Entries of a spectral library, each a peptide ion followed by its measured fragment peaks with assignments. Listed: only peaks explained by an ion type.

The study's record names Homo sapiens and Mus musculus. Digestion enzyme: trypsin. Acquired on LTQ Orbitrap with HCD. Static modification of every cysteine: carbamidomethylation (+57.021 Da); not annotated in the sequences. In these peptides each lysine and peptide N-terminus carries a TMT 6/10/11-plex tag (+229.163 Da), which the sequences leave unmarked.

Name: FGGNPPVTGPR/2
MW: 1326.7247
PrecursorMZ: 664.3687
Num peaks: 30
112.087 5 imm R-NH3
120.081 9 imm F
155.081 5 int. GP
158.092 12 y_1-NH3
175.119 34 y_1
230.170 100 tag ion
255.145 19 y_2-NH3
272.171 6 y_2
294.181 12 int. PPV
312.166 13 y_3-NH3
329.193 6 y_3
349.243 13 a_1
377.238 11 b_1
395.228 9 int. PPVT
413.214 7 y_4-NH3
430.241 6 y_4
434.260 6 b_2
452.250 5 int. PPVTG
491.281 15 b_3
577.329 20 a_4
605.324 85 b_4
626.361 6 y_6
702.376 11 b_5
706.387 22 y_7-NH3
723.414 32 y_7
820.430 5 y_8-NH3
870.501 9 a_7
894.476 5 y_9
898.497 6 b_7
951.498 26 y_10
Probability correct: 99%

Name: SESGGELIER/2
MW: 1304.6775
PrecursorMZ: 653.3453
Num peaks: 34
112.087 5 imm R-NH3
158.092 13 y_1-NH3
175.119 72 y_1
187.071 6 int. GE
215.139 4 int. EL-CO
230.170 55 tag ion
243.134 6 int. EL
244.092 5 int. GGE
287.134 9 y_2-NH3
289.207 7 a_1
300.155 4 int. GEL
304.161 7 y_2
317.202 14 b_1
331.124 8 int. ESGG
357.176 4 int. GGEL
400.219 4 y_3-NH3
417.245 3 y_3
418.250 8 a_2
446.244 12 b_2
505.281 3 a_3
530.329 16 y_4
533.276 5 b_3
590.297 7 b_4
644.339 5 precursor-H2O 2+
647.318 24 b_5
748.365 26 a_6
758.350 3 b_6-H2O
773.413 5 y_7
776.360 100 b_6
860.444 21 y_8
889.444 40 b_7
989.486 8 y_9
1002.527 7 b_8
1131.562 3 b_9
Probability correct: 99%

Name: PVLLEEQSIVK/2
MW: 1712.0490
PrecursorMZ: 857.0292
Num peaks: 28
201.123 3 int. SI
230.170 100 tag ion
376.275 45 y_1
398.296 19 a_2
426.291 35 b_2
475.343 15 y_2
511.380 8 a_3
539.374 36 b_3
588.427 5 y_3
652.458 20 b_4
675.457 9 y_4
753.505 3 a_5
781.499 16 b_5
786.490 4 y_5-NH3
803.515 5 y_5
910.543 13 b_6
932.558 6 y_6
1010.607 3 a_7
1038.600 13 b_7
1061.601 9 y_7
1097.639 4 a_8
1107.621 9 b_8-H2O
1125.630 12 b_8
1174.684 9 y_8
1220.704 4 b_9-H2O
1238.714 3 b_9
1287.770 5 y_9
1337.783 3 b_10
Probability correct: 99%

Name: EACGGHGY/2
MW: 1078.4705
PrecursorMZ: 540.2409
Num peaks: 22
110.071 100 imm H
136.076 4 imm Y
167.093 13 int. GH-CO
182.081 5 y_1
195.087 12 int. GH
230.170 26 tag ion
239.102 3 y_2
252.109 2 int. GGH
331.218 8 a_1
359.213 18 b_1
376.161 7 y_3
402.255 4 a_2
421.194 7 b_6 2+
430.250 14 b_2
449.705 6 b_7 2+
531.237 3 precursor-H2O 2+
562.285 9 a_3
590.280 19 b_3
619.306 6 a_4
647.301 42 b_4
676.328 33 a_5
704.322 97 b_5
Probability correct: 99%